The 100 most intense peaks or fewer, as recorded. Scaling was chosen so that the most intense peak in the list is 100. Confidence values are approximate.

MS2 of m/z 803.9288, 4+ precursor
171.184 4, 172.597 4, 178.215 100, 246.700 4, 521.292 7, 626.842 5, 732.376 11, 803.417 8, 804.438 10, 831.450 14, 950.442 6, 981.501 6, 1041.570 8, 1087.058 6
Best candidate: AK[GG]LAEVLEAVMPHLDQTPNPLVSSVFHR
How sure: 0.60
Other possibilities: something else (0.40)
Explained peaks: 732.38 is y6, 831.45 is y7, 1041.57 is y9, 521.29 is y9++, 626.84 is y11++

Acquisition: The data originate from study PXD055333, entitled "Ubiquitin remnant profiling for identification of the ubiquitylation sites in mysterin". The sample is from Homo sapiens. The enzyme used for digestion was trypsin. Precursors were fragmented using HCD; instrument: Orbitrap Fusion Lumos.